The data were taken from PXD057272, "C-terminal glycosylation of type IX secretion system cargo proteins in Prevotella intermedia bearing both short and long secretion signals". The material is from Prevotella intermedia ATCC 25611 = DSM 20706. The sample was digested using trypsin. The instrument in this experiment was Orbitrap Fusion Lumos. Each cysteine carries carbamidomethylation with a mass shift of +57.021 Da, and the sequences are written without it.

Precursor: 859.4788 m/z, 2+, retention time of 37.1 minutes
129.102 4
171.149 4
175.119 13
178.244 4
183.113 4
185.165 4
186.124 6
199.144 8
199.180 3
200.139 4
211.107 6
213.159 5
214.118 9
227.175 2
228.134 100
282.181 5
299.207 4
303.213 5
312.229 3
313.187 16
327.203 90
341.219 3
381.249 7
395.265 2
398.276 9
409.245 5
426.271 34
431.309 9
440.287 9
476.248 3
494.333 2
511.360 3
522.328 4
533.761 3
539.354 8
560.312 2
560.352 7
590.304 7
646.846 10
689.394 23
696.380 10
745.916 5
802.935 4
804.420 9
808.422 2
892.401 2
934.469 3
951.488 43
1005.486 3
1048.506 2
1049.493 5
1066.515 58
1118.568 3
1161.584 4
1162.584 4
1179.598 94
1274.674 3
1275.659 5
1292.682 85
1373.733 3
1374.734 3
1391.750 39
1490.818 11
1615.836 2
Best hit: INVVILDFDEEKKR
Conf.: almost certain
Modified residues: none
Calculated mass: 1716.9410 Da
Bonds covered: 13 of 13
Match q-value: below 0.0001
Residues whose order the peaks leave open: none
Ion assignments: b_2 at 228.134 | y_9 at 1179.598 | b_3 at 327.203 | y_10 at 1292.682 | y_8 at 1066.515 | y_7 at 951.488 | y_11 at 1391.750 | b_4 at 426.271 | y_5 at 689.394 | int(NVV) at 313.187 | y_1 at 175.119 | y_12 at 1490.818 | y_10^2+ at 646.846 | y_11^2+ at 696.380 | a_4 at 398.276 | int(NV) at 214.118 | y_3 at 431.309 | y_6 at 804.420 | int(VV) at 199.144 | b_5 at 539.354 | y_9^2+ at 590.304 | y_4 at 560.352 | b_2-NH3 at 211.107 | int(NV-CO) at 186.124 | b_4-NH3 at 409.245 | int(VI) at 213.159 | y_8-NH3 at 1049.493 | y_10-NH3 at 1275.659 | y_2 at 303.213 | y_12^2+ at 745.916 | y_13^2+ at 802.935 | y_9-H2O M+1 at 1162.584 | int(VI-CO) at 185.165 | a_2 at 200.139 | int(VV-CO) at 171.149 | a_3 at 299.207 | b_5-NH3 at 522.328 | y_9-H2O at 1161.584 | int(IL-CO) at 199.180 | y_10-H2O at 1274.674 | a_5 at 511.360 | int(VVI) at 312.229 | y_7^2+ at 476.248 | y_11-NH3 at 1374.734 | y_7-NH3 at 934.469 | y_8^2+ at 533.761 | y_11-H2O at 1373.733 | y_8-H2O at 1048.506 | int(IL) at 227.175